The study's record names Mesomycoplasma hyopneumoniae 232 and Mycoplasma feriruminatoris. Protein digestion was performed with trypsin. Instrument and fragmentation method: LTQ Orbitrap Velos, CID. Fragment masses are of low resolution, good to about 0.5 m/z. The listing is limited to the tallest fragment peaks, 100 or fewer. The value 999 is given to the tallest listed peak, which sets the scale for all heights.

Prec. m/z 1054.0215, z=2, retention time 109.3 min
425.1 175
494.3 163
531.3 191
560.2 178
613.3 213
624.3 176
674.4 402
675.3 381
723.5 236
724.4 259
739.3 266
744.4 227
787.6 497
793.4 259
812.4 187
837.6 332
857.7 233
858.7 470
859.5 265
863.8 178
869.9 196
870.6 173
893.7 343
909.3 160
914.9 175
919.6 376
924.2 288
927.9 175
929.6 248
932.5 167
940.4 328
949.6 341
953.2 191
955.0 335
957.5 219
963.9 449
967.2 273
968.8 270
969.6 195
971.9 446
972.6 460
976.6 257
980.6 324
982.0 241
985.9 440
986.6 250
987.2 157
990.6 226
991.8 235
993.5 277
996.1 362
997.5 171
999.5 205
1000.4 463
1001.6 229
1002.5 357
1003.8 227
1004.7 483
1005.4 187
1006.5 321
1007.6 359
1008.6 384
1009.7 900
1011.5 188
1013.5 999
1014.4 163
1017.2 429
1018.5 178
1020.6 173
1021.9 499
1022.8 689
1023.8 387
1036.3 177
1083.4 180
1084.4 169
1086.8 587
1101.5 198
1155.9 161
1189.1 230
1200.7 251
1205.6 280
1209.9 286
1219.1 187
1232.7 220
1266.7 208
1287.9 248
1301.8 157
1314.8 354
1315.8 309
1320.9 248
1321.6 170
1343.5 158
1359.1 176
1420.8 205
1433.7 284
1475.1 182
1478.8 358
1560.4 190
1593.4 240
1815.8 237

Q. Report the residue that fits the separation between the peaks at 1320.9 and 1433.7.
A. Observed difference: 112.8. Matching residue: leucine or isoleucine (L/I). Residue mass: 113.1.

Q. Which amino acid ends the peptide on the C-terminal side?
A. It is lysine (K).

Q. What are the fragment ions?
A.
y9: 1086.8
y6: 787.6
y7: 858.7
y8: 971.9
y5: 674.4
y11: 1314.8
y11+i: 1315.8
b13: 1433.7
y7+i: 859.5
b7: 793.4
b12: 1320.9
b11-NH3: 1232.7
b6-NH3: 613.3

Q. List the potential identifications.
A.
#1 ALENSDYDIDLAINWLNK 99%